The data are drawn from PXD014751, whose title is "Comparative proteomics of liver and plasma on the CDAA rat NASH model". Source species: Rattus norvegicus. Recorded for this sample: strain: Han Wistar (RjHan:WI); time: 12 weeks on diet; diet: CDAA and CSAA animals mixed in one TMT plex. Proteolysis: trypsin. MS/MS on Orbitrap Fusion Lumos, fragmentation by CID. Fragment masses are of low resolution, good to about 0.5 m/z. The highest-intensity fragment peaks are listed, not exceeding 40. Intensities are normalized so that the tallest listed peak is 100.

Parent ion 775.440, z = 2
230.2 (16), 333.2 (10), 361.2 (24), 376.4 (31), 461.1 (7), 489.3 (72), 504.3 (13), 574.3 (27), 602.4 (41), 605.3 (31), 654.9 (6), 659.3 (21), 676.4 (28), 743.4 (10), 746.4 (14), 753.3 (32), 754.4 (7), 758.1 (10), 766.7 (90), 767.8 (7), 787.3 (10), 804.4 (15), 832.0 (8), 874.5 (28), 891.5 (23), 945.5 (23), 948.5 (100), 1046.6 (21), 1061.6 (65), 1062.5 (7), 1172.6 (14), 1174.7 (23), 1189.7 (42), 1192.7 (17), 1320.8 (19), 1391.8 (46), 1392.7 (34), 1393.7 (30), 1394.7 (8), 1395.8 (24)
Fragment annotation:
| m/z | ion |
|---|---|
| 376.4 | y1 +K(+229.16) |
| 504.3 | y2 +Q |
| 605.3 | y3 +T |
| 676.4 | y4 +A |
| 804.4 | y5 +Q |
| 891.5 | y6 +S |
| 948.5 | y7 +G |
| 1061.6 | y8 +I |
| 1189.7 | y9 +Q |
| 361.2 | b1 +(+229.16)-M |
| 489.3 | b2 +Q |
| 602.4 | b3 +I |
| 659.3 | b4 +G |
| 746.4 | b5 +S |
| 874.5 | b6 +Q |
| 945.5 | b7 +A |
| 1046.6 | b8 +T |
| 1174.7 | b9 +Q |
| 1172.6 | y9-17 |
| 333.2 | a1 |
| 461.1 | a2 |
| 574.3 | a3 |
| 766.7 | prec-18(2+) |
| 1062.5 | y8 iso1 |
Peptide candidates: {"(+229.16)-MQIGSQATQK(+229.16)": 0.99}
Chemical formula: C60[13C]8H118N16[15N]2O20S | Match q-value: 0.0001 | Protein match: Kynurenine formamidase (Afmid, M0RC77) | Organism: Rattus norvegicus | Precursor neutral mass: 1548.865 Da | Specificity: one end was not made by the enzyme